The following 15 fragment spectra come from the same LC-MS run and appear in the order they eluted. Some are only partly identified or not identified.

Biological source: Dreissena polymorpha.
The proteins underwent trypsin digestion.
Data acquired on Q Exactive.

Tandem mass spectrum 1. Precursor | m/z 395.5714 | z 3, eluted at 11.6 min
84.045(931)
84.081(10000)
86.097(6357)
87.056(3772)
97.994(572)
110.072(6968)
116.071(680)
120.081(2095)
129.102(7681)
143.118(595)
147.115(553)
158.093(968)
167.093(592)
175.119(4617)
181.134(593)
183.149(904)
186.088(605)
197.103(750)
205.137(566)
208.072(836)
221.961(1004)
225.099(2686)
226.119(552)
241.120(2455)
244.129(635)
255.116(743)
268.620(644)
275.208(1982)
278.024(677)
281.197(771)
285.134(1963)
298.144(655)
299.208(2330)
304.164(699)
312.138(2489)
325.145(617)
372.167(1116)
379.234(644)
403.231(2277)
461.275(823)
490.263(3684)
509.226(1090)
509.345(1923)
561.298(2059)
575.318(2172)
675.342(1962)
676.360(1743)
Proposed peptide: KAVPLTNADKK
How sure: 0.99
Elemental formula: C52H93N15O16 | Precursor mass error: -0.1 ppm
Matched peaks: imm. K-NH3 (84.081), y1-H2O (129.102), imm. L/I (86.097), imm. N (87.056), b3 (299.208), y5 (575.318), y2 (275.208), b5 (509.345), y6 (676.360), y4 (461.275), b3-H2O (281.197), b4-NH3 (379.234), y1 (147.115)

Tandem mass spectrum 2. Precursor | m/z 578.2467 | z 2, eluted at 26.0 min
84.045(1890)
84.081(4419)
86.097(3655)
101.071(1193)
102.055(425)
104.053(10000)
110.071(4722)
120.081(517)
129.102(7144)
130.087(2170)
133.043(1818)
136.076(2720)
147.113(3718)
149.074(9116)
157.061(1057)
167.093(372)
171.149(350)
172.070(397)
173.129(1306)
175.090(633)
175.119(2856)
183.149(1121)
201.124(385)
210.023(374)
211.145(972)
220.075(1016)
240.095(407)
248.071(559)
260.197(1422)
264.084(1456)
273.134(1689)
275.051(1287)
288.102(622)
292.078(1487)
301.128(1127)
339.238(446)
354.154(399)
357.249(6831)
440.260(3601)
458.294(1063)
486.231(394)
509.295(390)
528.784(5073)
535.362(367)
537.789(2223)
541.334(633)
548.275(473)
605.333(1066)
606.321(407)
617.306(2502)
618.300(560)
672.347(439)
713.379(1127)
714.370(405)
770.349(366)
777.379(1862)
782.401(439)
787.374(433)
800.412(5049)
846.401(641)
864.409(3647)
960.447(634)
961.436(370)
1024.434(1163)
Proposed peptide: MC[+57.0215]SGDM[+15.9949]TPLK
How sure: 0.99
Elemental formula: C45H78N12O17S3 | Precursor mass error: +1.6 ppm
Matched peaks: imm. M (104.053), y1-H2O (129.102), y3 (357.249), y8-CH4SO (800.412), imm. K-NH3 (84.081), y1 (147.113), imm. L/I (86.097), y8 (864.409), y1-NH3 (130.087), y7 (777.379), imm. C(cam) (133.043), b2 (292.078), a2 (264.084), y2 (260.197), y9 (1024.434), y7-CH4SO (713.379), y5 (605.333), y4 (458.294), y8-H2O (846.401), y9-CH4SO (960.447), y5-CH4SO (541.334), y3-H2O (339.238)

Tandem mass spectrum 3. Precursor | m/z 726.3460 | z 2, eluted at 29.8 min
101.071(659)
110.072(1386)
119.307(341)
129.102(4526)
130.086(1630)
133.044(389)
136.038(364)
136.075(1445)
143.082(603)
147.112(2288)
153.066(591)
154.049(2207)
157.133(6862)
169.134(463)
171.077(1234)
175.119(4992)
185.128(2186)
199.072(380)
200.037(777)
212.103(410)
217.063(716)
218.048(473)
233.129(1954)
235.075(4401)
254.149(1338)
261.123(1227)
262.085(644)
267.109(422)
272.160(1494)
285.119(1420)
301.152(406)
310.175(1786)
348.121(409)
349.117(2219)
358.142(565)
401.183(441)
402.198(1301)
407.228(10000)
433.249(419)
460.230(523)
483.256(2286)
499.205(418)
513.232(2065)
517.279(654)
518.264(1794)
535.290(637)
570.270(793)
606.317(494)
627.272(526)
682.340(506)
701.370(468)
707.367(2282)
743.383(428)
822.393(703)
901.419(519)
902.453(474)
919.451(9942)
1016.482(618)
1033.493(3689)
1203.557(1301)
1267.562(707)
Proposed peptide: AISM[+15.9949]NPDTAQPYK
How sure: 0.99
Elemental formula: C62H98N16O22S | Precursor mass error: +0.8 ppm
Matched peaks: y3 (407.228), y8 (919.451), a2 (157.133), y1-H2O (129.102), int(SM[+15.9949]) (235.075), y9 (1033.493), y1 (147.112), y6 (707.367), int(SM[+15.9949]N) (349.117), b2 (185.128), int(PDTAQ) (513.232), int(PY-CO) (233.129), y4-NH3 (518.264), y2 (310.175), y1-NH3 (130.086), b3 (272.160), imm. Y (136.075), b3-H2O (254.149), y11-CH4SO (1203.557), int(PY) (261.123), int(SM[+15.9949]-H2O) (217.063), y11 (1267.562), y7 (822.393), imm. Q (101.071), y4-H2O (517.279), int(M[+15.9949]N) (262.085), y4 (535.290), y8++ (460.230), y5 (606.317), b4-H2O (401.183), int(NP) (212.103), int(TAQ) (301.152)

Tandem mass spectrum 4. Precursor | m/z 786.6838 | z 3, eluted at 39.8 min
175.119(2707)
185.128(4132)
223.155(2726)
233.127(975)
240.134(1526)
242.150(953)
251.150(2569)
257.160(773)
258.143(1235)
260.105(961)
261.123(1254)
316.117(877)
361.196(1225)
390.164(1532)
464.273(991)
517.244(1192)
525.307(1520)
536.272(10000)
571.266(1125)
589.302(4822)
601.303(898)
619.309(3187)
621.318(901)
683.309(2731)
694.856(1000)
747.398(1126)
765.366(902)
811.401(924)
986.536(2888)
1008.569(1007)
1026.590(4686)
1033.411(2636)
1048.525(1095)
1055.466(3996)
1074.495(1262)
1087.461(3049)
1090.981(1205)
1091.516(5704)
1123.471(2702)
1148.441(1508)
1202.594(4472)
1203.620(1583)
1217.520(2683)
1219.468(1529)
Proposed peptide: LAGEEWREMDDSQKM[+15.9949]PYEK
How sure: 0.90
Elemental formula: C100H152N26O36S2 | Precursor mass error: -0.4 ppm
Matched peaks: y4 (536.272), b2 (185.128), y17-CH4SO++ (1055.466), y5-CH4SO (619.309), y17++ (1087.461), y5 (683.309), b10 (1217.520), int(PYE) (390.164), y2-H2O (258.143), y6-CH4SO (747.398), y9++ (571.266), b3 (242.150), y6 (811.401)

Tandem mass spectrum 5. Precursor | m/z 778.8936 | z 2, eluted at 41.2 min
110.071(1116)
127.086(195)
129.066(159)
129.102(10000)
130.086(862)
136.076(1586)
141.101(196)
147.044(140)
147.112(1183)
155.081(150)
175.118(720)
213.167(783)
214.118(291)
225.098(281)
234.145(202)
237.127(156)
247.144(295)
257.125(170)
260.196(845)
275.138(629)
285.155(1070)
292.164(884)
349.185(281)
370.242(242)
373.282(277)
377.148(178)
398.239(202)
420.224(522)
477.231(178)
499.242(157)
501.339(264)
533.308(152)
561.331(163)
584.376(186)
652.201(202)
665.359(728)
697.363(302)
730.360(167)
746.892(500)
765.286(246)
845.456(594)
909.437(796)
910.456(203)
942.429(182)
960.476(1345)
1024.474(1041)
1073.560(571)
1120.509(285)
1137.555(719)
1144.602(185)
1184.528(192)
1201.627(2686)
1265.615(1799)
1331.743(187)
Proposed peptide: YKGAIDC[+57.0215]TM[+15.9949]QILK
How sure: 0.99
Elemental formula: C67H113N17O21S2 | Precursor mass error: -0.8 ppm
Matched peaks: y1-H2O (129.102), y11-CH4SO (1201.627), y11 (1265.615), imm. Y (136.076), y8-CH4SO (960.476), y1 (147.112), y8 (1024.474), b2 (292.164), y1-NH3 (130.086), y2 (260.196), y7 (909.437), y12-CH4SO++ (665.359), y9 (1137.555), b2-NH3 (275.138), y7-CH4SO (845.456), y9-CH4SO (1073.560), b4 (420.224), precursor-CH4SO++ (746.892), y12++ (697.363), b10-CH4SO (1120.509), b3 (349.185), y3 (373.282), y4 (501.339), int(KGAI) (370.242), y5-CH4SO (584.376), y10-CH4SO (1144.602), int(TM[+15.9949]Q) (377.148), b5 (533.308)

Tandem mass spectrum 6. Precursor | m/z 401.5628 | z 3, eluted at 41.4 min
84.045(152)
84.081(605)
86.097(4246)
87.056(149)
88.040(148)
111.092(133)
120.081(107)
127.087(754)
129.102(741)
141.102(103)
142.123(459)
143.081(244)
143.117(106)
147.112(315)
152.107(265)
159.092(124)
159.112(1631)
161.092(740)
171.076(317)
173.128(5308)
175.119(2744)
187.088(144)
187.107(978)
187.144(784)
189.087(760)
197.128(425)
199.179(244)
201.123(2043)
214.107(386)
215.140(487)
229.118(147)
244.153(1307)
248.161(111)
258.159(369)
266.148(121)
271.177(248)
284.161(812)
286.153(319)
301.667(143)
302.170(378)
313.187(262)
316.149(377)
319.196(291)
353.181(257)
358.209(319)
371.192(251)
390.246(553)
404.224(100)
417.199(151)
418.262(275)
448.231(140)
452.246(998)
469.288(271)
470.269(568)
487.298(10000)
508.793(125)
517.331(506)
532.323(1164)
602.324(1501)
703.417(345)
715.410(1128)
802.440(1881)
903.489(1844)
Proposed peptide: VSLTSLDPSKR
How sure: 0.99
Elemental formula: C51H91N15O18 | Precursor mass error: -0.1 ppm
Matched peaks: y4 (487.298), int(SL-CO) (173.128), imm. L/I (86.097), y1 (175.119), int(SL) (201.123), y7 (802.440), y8 (903.489), a2 (159.112), y5 (602.324), y4++ (244.153), y6 (715.410), y8++ (452.246), b2 (187.107), int(SLT-H2O) (284.161), int(LT-CO) (187.144), int(TS) (189.087), int(TS-CO) (161.092), imm. K-NH3 (84.081), y3 (390.246), int(LT) (215.140), int(LT-H2O) (197.128), int(SLT) (302.170), int(SLD) (316.149), y6++ (358.209), int(TS-H2O) (171.076), y4-H2O (469.288), int(PSK) (313.187), int(TSLD) (417.199), imm. D (88.040), int(LD) (229.118), y5++ (301.667), y9++ (508.793)

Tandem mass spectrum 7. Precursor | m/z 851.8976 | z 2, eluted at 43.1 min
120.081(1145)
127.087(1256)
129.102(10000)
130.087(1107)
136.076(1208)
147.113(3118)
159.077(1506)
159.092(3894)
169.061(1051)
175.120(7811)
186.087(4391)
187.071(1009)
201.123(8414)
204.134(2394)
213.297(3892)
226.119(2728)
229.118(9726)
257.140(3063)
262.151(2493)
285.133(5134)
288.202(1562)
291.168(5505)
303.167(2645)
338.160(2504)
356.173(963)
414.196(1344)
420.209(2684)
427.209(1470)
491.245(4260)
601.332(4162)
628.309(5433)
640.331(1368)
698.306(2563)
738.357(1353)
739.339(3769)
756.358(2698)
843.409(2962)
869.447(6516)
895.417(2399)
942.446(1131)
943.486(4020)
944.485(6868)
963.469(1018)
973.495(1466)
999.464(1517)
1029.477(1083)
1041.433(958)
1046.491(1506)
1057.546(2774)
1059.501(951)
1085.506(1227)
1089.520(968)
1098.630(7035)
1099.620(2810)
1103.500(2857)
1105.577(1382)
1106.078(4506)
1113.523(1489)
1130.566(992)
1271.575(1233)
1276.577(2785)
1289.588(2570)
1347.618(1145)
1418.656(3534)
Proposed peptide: HFAAYNGPEDLPESR
How sure: 0.99
Elemental formula: C75H107N21O25 | Precursor mass error: +3.5 ppm
Matched peaks: y1 (175.120), b2 (285.133), y5 (601.332), y13 (1418.656), a2 (257.140), y11 (1276.577), b3-H2O (338.160), y2 (262.151), y9 (999.464), y10 (1113.523), b4 (427.209), y7-H2O++ (414.196), imm. Y (136.076), imm. F (120.081), y12 (1347.618), y8 (942.446), b3 (356.173)

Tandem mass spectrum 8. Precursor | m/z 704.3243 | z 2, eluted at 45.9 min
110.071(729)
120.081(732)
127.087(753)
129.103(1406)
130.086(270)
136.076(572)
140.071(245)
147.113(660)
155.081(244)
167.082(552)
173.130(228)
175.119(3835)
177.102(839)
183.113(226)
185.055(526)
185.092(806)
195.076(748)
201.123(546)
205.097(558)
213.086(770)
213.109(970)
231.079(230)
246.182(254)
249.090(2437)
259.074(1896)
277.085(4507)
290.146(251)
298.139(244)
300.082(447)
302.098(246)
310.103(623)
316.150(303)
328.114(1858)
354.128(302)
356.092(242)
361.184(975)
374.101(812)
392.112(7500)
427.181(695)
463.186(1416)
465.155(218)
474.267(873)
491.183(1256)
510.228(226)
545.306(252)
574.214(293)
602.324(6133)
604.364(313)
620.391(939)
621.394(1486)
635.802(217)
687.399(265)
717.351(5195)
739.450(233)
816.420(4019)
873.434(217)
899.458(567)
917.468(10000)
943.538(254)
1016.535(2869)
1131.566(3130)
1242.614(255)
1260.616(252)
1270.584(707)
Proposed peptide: M[+15.9949]EDVTVDGALADR
How sure: 0.99
Elemental formula: C56H94N16O24S | Precursor mass error: -0.5 ppm
Matched peaks: y9 (917.468), b3 (392.112), y6 (602.324), y7 (717.351), b2 (277.085), y8 (816.420), y1 (175.119), y11 (1131.566), y10 (1016.535), a2 (249.090), b2-H2O (259.074), b3-CH4SO (328.114), a4 (463.186), b4 (491.183), y3 (361.184), y4 (474.267), b3-H2O (374.101), b2-CH4SO (213.086), b4-CH4SO (427.181), y9-H2O (899.458), int(VT) (201.123), int(DVT) (316.150), b5-H2O (574.214), y12 (1260.616), y5 (545.306), y2 (290.146), int(DVT-H2O) (298.139), int(VT-CO) (173.130), int(VT-H2O) (183.113)

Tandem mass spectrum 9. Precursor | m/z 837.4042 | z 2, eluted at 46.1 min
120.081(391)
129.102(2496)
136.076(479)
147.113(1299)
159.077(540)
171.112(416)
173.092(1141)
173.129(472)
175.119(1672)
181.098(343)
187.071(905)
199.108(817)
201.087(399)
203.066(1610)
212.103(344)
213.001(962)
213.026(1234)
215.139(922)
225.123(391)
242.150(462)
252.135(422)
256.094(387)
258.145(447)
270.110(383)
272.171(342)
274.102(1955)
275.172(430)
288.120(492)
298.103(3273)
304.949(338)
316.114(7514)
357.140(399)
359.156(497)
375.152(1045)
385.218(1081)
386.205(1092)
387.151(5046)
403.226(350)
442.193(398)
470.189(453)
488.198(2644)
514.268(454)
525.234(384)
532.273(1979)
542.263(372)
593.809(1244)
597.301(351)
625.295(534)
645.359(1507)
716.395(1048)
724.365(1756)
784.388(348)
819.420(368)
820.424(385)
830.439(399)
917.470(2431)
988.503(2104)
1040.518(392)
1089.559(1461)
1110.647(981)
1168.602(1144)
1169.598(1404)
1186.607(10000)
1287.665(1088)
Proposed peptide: [+42.0106]-ASDATPTASNALEQQK
How sure: 0.99
Elemental formula: C68H112N20O29 | Precursor mass error: +2.1 ppm
Matched peaks: y11 (1186.607), b3 (316.114), b4 (387.151), b3-H2O (298.103), b5 (488.198), y1-H2O (129.102), y8 (917.470), y9 (988.503), y4 (532.273), int(SDA) (274.102), int(SD) (203.066), y5 (645.359), y10 (1089.559), y11-NH3 (1169.598), y1 (147.113), y11++ (593.809), y11-H2O (1168.602), a2 (173.092), y3-NH3 (386.205), y12 (1287.665), y3-H2O (385.218), y6 (716.395), int(SDAT) (375.152), int(DA) (187.071), int(TP) (199.108), int(AS) (159.077), a4 (359.156), a3 (288.120), y4-H2O (514.268), b5-H2O (470.189), y2-NH3 (258.145), y2 (275.172), int(TP-CO) (171.112), y7 (830.439), b2 (201.087), int(SDA-H2O) (256.094), y3 (403.226), int(TP-H2O) (181.098)

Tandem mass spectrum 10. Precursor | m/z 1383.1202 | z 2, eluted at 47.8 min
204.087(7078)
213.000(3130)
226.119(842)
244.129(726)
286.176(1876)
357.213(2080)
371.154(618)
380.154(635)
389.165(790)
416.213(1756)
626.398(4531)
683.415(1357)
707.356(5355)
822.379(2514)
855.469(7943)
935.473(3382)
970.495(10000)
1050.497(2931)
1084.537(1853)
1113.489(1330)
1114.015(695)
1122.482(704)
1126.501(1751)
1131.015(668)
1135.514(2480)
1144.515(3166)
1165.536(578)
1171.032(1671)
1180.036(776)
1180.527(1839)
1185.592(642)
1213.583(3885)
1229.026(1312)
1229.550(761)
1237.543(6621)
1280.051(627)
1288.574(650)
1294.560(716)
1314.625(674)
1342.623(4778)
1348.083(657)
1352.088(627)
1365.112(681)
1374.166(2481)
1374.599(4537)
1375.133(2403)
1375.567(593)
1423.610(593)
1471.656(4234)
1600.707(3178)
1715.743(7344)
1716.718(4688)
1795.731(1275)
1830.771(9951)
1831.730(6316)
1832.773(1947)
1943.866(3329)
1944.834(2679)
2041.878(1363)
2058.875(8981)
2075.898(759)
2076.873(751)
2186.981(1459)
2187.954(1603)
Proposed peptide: SVVALRGGDDNEEEEDDLDKTADTTA
How sure: 0.99
Elemental formula: C110H177N31O52 | Precursor mass error: +3.6 ppm
Matched peaks: b10 (970.495), b17 (1830.771), b19 (2058.875), b9 (855.469), b16 (1715.743), b23++ (1237.543), y7 (707.356), b13 (1342.623), precursor-NH3++ (1374.599), b6 (626.398), b14 (1471.656), b12 (1213.583), y9 (935.473), b18 (1943.866), b15 (1600.707), b21++ (1144.515), y10 (1050.497), y8 (822.379), b21-H2O++ (1135.514), b4 (357.213), b3 (286.176), b11 (1084.537), b22++ isotope (1180.527), int(DKTA) (416.213), b22-H2O++ (1171.032), b20 (2186.981), b7 (683.415), b23-NH3++ (1229.026), y16 (1795.731), y4-H2O (389.165), b22++ (1180.036), int(DK) (244.129), y12 (1294.560), a13 (1314.625), a12 (1185.592), y13 (1423.610), y11 (1165.536)

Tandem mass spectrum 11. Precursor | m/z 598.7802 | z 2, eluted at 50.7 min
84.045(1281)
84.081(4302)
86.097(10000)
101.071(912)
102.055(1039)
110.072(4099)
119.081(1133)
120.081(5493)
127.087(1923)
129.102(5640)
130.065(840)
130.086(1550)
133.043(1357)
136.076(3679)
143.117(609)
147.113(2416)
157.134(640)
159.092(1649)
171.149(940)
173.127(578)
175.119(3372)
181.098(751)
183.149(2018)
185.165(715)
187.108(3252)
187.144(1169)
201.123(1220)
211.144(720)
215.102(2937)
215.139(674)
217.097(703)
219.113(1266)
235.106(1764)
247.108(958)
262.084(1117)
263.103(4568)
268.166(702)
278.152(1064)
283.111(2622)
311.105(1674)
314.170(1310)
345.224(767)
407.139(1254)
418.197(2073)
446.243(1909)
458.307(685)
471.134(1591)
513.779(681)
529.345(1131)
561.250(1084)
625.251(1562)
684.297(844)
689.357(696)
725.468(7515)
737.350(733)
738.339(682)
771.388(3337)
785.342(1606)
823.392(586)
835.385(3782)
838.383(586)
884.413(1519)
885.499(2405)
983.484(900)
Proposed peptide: FDVPISDM[+15.9949]EK
How sure: 0.99
Elemental formula: C52H81N11O19S | Precursor mass error: +2.3 ppm
Matched peaks: imm. L/I (86.097), y1-H2O (129.102), imm. F (120.081), b2 (263.103), imm. K-NH3 (84.081), y7 (835.385), y7-CH4SO (771.388), y1 (147.113), y7++ (418.197), a2 (235.106), y5 (625.251), y1-NH3 (130.086), imm. E-H2O (84.045), y5-CH4SO (561.250), imm. E (102.055), y6 (738.339)

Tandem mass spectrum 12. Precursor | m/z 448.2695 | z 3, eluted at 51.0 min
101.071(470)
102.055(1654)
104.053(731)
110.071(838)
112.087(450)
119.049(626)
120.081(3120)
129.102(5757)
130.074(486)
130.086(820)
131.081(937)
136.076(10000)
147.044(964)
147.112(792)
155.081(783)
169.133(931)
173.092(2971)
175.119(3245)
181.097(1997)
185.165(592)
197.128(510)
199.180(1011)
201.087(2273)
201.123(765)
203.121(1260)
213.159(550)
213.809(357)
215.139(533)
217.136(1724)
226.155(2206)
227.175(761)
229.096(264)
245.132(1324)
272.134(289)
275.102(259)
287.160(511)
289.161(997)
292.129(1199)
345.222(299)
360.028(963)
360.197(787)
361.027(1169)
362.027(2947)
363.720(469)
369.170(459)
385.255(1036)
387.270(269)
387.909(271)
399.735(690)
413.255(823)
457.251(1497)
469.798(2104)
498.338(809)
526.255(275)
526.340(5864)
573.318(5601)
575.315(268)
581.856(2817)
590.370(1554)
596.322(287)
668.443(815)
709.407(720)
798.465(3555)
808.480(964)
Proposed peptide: YQLLVLRPGQR
How sure: 0.99
Elemental formula: C61H103N19O15 | Precursor mass error: -1.1 ppm
Matched peaks: imm. Y (136.076), y9++ (526.340), y1 (175.119), y10-NH3++ (581.856), y8++ (469.798), y10++ (590.370), y4 (457.251), b2 (292.129), y7-NH3 (808.480), y7++ (413.255), y3 (360.197), y6-NH3 (709.407), imm. Q (101.071), y6++ (363.720), imm. R-NH3 (112.087), y5-NH3 (596.322), b2-NH3 (275.102)

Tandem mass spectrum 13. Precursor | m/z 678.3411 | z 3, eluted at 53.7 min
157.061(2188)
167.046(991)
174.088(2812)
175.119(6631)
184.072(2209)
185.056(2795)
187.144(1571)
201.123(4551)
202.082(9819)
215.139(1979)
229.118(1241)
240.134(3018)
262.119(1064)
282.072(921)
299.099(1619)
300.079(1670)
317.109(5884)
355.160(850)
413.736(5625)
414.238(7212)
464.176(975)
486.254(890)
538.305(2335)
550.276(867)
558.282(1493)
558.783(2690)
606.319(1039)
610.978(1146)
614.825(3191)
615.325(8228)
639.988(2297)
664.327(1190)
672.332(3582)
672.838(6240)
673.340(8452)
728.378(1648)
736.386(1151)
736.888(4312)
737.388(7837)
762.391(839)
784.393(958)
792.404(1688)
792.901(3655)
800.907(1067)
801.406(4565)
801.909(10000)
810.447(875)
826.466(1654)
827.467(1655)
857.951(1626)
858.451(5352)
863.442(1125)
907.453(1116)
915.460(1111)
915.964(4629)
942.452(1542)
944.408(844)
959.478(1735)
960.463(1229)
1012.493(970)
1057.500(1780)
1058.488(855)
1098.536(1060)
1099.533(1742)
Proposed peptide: LGGSERDVQDITSHPFFK
How sure: 0.80
Could also be: SNDVSLHTFPEKM[+15.9949]AQRR selected as M+1, probability 0.05
Another sequence also explains some of the peaks.
Matched peaks under the best match: precursor-H2O+++ (672.332), y4 (538.305), b10 (1057.500), b9 (942.452), y17++ (960.463), y7 (863.442), y6 (762.391)

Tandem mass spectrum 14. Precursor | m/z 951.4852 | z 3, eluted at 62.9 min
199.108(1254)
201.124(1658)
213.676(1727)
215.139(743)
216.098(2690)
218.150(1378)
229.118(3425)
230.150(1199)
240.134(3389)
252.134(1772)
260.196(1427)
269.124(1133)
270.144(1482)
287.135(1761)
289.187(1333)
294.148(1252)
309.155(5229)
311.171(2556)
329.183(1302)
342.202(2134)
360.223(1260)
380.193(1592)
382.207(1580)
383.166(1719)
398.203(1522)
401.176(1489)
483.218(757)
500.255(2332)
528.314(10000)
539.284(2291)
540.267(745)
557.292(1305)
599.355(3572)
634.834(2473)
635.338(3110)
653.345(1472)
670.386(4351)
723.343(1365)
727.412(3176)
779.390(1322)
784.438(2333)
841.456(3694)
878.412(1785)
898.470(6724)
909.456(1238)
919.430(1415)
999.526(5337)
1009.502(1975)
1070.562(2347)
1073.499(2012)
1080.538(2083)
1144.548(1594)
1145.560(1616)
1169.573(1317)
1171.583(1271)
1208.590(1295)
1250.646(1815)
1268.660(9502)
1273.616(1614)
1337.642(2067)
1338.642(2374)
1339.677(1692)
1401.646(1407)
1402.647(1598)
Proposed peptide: DLITNIGSSAGSAPAASAPTATGGGGAAPAAAAK
How sure: 0.99
Elemental formula: C119H198N36O45 | Precursor mass error: +0.9 ppm
Matched peaks: y6 (528.314), y16 (1268.660), y12 (898.470), y13 (999.526), b6 (670.386), y11 (841.456), y7 (599.355), b2 (229.118), int(APA) (240.134), b7 (727.412), y16++ isotope (635.338), int(TN) (216.098), int(APAA) (311.171), y16++ (634.834), b15-NH3 (1338.642), y14 (1070.562), y10 (784.438), y13++ (500.255), b5-H2O (539.284), b3 (342.202), y16-H2O (1250.646), int(APT-H2O) (252.134), int(AGSA) (287.135), y17 (1339.677), a2 (201.124), int(PAAAA) (382.207), int(PAASA) (398.203), int(APT) (270.144), b6-NH3 (653.345), y2 (218.150), y3 (289.187), b13-H2O (1169.573), b5 (557.292), int(ITN) (329.183), y4 (360.223), int(PT) (199.108), b5-NH3 (540.267), int(IT) (215.139)

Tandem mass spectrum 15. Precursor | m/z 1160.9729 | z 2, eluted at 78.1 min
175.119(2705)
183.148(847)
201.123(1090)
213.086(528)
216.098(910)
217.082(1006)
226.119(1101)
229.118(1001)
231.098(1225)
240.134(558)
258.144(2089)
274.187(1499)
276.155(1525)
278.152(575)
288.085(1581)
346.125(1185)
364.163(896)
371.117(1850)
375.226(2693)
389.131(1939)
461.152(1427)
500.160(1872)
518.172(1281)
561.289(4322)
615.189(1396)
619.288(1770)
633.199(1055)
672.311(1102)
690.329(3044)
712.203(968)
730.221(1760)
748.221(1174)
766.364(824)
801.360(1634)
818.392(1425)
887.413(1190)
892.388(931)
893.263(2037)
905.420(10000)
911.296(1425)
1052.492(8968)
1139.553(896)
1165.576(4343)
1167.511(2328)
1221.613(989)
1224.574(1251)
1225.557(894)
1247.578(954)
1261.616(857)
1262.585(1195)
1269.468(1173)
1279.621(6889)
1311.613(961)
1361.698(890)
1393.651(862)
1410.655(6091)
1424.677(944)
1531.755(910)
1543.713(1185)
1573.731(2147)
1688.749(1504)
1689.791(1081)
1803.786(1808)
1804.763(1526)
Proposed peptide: DGDTEDDYMNLFSQEGEVEK
How sure: 0.99
Elemental formula: C96H141N23O42S | Precursor mass error: -0.5 ppm
Matched peaks: y8 (905.420), y9 (1052.492), y11 (1279.621), y12 (1410.655), y10 (1165.576), y5 (561.289), y6 (690.329), y3 (375.226), y13 (1573.731), y2-H2O (258.144), b8-H2O (893.263), b4 (389.131), b5-H2O (500.160), b4-H2O (371.117), y15 (1803.786), b7-H2O (730.221), y7-NH3 (801.360), b3 (288.085), y2 (276.155), y14 (1688.749), int(DTED) (461.152), y7 (818.392), b8 (911.296), b6-H2O (615.189), b5 (518.172), int(TE) (231.098), y11-NH3 (1262.585), y8-H2O (887.413), int(DTE) (346.125), b7 (748.221), b11 (1269.468), y6-H2O (672.311), int(EV-CO) (201.123), b6 (633.199), int(DT) (217.082), int(EV) (229.118), int(SQ) (216.098), y12-NH3 (1393.651), y11-H2O (1261.616), int(TE-H2O) (213.086)